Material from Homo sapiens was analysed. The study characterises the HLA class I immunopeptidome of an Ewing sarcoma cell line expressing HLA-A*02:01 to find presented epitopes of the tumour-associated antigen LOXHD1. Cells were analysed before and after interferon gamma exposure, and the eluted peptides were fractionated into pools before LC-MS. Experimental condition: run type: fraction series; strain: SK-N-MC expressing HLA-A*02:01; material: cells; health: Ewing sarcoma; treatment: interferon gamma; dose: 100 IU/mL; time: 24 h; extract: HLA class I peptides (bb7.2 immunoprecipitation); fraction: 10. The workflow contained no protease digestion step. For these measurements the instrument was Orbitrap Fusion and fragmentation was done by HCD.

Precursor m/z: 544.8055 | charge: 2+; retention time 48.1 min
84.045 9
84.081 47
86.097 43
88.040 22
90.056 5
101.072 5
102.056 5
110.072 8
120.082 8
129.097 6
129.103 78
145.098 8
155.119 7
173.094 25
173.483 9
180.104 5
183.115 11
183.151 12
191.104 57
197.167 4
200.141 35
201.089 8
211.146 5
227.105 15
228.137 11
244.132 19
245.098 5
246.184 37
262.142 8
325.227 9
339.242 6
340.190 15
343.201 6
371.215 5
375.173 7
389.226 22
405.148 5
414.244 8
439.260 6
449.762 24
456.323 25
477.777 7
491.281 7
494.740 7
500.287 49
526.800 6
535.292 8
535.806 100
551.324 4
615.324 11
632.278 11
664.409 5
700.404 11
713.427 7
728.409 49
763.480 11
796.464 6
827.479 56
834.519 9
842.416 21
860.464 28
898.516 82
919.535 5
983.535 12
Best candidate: KLM(+15.99)PEIVATA
Assignment confidence: firm, 99%
Other contenders: nothing close
Mods: oxidation on M3
Matched intensity: 61%
Cleavages seen: 6 of 9
Source protein: Stalled ribosome sensor GCN1 (GCN1, Q92616)
Position in protein: 1734-1743
Explained peaks:
90.056,y1
191.104,y2
262.142,y3
389.226,b3
615.324,b5
728.409,b6
827.479,b7
414.244,b7++
898.516,b8
449.762,b8++
500.287,b9++
173.094,y2-H2O
244.132,y3-H2O
343.201,y4-H2O
325.227,b3-CH4SO
371.215,b3-H2O
551.324,b5-CH4SO
664.409,b6-CH4SO
763.480,b7-CH4SO
834.519,b8-CH4SO
491.281,b9-H2O++
535.806,precursor-H2O++
227.105,internal-PE
245.098,internal-M(+15.99)P
340.190,internal-PEI
439.260,internal-PEIV
84.045,Imm-E-H2O
84.081,Imm-K-NH3
86.097,Imm-L/I
102.056,Imm-E
Further peaks fit a co-eluting peptide: NLM(+15.99)EQPIKV, charge 2, m/z 544.30; its peaks: b2 228.137, y2 246.184, b3 375.173, y4 456.323, b5 632.278, y6 713.427, b7 842.416, y7 860.464